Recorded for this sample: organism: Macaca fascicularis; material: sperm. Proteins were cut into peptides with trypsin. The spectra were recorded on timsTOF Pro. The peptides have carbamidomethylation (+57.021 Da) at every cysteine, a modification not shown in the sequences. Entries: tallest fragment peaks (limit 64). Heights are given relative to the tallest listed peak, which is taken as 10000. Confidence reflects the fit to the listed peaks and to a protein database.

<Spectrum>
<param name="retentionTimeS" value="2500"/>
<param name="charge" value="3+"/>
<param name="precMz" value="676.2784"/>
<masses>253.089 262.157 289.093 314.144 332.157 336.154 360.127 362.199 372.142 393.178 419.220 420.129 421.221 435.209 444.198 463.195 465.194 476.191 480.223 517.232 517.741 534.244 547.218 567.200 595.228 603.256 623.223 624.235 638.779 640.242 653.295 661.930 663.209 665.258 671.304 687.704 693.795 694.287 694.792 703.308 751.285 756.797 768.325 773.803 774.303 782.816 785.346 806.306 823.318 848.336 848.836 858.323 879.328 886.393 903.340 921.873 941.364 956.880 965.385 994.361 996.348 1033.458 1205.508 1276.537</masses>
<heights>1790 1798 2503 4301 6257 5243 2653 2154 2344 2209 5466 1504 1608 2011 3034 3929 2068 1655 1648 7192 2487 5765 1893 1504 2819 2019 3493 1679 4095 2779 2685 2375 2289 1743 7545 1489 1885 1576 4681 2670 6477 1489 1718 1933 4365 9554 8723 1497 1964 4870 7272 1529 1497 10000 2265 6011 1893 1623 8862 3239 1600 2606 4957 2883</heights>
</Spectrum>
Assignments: none made
Peptide matches: unassigned